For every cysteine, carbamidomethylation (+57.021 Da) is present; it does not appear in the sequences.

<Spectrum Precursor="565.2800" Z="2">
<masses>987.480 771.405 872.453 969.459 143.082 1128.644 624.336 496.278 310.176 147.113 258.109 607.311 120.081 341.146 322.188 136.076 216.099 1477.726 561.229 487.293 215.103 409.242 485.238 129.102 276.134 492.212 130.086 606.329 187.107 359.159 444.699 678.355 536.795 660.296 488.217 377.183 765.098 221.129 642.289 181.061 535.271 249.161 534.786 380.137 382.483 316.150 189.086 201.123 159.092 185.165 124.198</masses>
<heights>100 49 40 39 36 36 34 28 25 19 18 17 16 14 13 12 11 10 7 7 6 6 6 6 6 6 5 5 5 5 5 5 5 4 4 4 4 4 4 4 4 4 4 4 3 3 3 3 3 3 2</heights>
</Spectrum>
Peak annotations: {"147.113": "y1", "310.176": "y2", "409.242": "y3", "496.278": "y4", "624.336": "y5", "771.405": "y6", "872.453": "y7", "987.480": "y8", "143.082": "b1", "258.109": "b2", "359.159": "b3", "129.102": "y1-H2O", "130.086": "y1-NH3", "606.329": "y5-H2O", "607.311": "y5-NH3", "485.238": "y8-H2O^2+", "341.146": "b3-H2O", "488.217": "b4-H2O", "187.107": "internal SV", "216.099": "internal QS", "276.134": "internal FQ", "377.183": "internal TFQ", "492.212": "internal DTFQ", "120.081": "immonium F", "136.076": "immonium Y"}
Ranked matches: {"(carb)-VDTFQSVYK": "high"}
Modifications: carbamylation on the N-terminus; Matched intensity: 72%; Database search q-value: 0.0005; Source protein: Small ribosomal subunit protein eS7 (RpS7, Q962S0); Residues: 166-174; Organism: Spodoptera frugiperda; Neutral mass: 1128.545 Da; Order not shown by the fragments: none

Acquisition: The study's record names Spodoptera frugiperda and Trichoplusia ni. Recorded for this sample: strain: High Five; material: cells; extract: tryptic peptides, high pH reversed-phase prefractionated; method: MaxQuant Andromeda peak list, HCD FTMS. The enzyme used for digestion was trypsin. Multiply charged fragments may be listed at their singly charged m/z, since the data were charge-deconvoluted.